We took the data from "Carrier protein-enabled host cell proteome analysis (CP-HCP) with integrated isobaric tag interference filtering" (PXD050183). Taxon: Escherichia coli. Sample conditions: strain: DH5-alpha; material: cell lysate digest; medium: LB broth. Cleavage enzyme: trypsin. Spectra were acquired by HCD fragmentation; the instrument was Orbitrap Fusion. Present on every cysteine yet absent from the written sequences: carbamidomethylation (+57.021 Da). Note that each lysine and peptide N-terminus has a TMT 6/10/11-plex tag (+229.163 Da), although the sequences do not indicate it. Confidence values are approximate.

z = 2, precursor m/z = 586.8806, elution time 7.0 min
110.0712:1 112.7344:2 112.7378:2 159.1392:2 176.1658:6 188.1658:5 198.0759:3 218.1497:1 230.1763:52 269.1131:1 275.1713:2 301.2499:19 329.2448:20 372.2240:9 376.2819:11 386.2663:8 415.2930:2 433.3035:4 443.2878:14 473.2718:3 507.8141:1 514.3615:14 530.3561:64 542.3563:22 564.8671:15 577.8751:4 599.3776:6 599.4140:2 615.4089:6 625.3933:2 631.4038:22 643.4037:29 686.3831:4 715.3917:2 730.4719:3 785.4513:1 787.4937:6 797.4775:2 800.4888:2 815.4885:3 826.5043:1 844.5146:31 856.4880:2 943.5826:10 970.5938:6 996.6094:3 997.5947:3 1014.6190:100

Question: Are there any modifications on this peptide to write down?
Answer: Nope.

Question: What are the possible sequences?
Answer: VGGVTPGK (99%)

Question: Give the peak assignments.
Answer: a1 at 301.2499, b1 at 329.2448, y1 at 376.2819, b2 at 386.2663, a3 at 415.2930, y2 at 433.3035, b3 at 443.2878, a4 at 514.3615, y3 at 530.3561, b4 at 542.3563, prec-H2O++ at 577.8751, a5 at 615.4089, b5-H2O at 625.3933, y4 at 631.4038, b5 at 643.4037, y5 at 730.4719, y6 at 787.4937, b7 at 797.4775, y7-H2O at 826.5043, y7 at 844.5146

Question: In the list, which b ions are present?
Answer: b1, b2, b3, b4, b5 and b7.

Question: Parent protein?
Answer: Succinate--CoA ligase [ADP-forming] subunit alpha (sucD, P0AGF1), residues 36 to 43.

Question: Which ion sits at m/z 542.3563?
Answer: m/z 542.3563: b4, the first 4 residues (VGGV), charge 1+.